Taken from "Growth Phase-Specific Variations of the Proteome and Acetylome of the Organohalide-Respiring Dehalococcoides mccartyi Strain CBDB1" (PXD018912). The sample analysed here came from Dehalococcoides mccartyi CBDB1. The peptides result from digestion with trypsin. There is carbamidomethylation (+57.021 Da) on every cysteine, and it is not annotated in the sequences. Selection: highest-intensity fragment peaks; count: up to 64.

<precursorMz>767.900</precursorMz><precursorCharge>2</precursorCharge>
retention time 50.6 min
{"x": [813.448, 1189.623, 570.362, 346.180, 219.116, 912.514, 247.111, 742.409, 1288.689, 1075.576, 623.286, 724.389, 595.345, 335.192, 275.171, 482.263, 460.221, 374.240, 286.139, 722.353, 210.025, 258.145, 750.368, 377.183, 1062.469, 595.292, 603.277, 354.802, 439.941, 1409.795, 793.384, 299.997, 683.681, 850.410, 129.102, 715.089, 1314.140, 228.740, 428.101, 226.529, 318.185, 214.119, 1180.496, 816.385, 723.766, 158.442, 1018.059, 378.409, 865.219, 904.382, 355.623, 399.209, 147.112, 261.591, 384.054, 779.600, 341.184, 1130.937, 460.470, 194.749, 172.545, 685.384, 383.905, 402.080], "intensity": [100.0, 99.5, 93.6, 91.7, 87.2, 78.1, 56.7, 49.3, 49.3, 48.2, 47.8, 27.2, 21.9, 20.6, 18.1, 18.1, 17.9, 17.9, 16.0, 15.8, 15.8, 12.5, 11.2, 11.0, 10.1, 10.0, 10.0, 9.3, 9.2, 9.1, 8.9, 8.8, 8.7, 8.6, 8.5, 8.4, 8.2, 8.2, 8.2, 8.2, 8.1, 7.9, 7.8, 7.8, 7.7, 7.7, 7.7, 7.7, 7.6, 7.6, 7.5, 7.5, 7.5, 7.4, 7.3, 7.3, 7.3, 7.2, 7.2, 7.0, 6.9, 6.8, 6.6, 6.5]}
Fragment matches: y1 = 147.11; y2 = 275.17; y3 = 374.24; y5 = 570.36; y6 = 685.38; y7 = 742.41; y8 = 813.45; y9 = 912.51; y10 = 1075.58; y11 = 1189.62; y12 = 1288.69; b2 = 247.11; b3 = 346.18; b4 = 460.22; b5 = 623.29; b6 = 722.35; b7 = 793.38; b8 = 850.41; y1-H2O = 129.10; y2-NH3 = 258.15; a2 = 219.12; a3 = 318.19; a5 = 595.29; internal VN = 214.12; internal VNY = 377.18
Proposed sequence: M(+15.99)VVNYVAGDPVVQK
Certainty: 99%
Formula: C68H111N17O21S; Theoretical neutral mass: 1533.7861 Da; Neutral mass: 1533.785 Da; Stretches of unproven order: M1-V2, P10-V11